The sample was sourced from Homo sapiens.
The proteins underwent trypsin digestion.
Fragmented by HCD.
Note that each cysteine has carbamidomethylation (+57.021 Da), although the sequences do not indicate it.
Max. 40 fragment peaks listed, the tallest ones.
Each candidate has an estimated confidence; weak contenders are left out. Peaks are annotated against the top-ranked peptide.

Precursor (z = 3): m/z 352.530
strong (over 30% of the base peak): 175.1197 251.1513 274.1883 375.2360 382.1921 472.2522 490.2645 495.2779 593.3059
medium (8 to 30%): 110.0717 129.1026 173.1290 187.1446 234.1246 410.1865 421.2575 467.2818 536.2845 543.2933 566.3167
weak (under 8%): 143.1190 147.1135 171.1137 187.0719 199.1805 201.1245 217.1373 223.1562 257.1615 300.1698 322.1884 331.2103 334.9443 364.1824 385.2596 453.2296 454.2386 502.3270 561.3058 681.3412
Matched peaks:
175.1197  y(1) +R
274.1883  y(2) +V
375.2360  y(3) +T
490.2645  y(4) +D
561.3058  y(5) +A
251.1513  b(2) +LH
382.1921  b(3) +M
495.2779  b(4) +I
566.3167  b(5) +A
681.3412  b(6) +D
257.1615  y(2)-NH3
472.2522  y(4)-H2O
543.2933  y(5)-H2O
364.1824  b(3)-H2O
223.1562  a(2)
467.2818  a(4)
173.1290  internal TV-CO
187.0719  internal AD
201.1245  internal TV
453.2296  internal HMIA
110.0717  H immonium
Peptide candidates: {"LHMIADTVR": "99%"}
Modified residues: none
Molecular formula: C45H78N14O13S
From protein: Rap guanine nucleotide exchange factor 5 (RAPGEF5, Q92565)
Position in protein: 524-532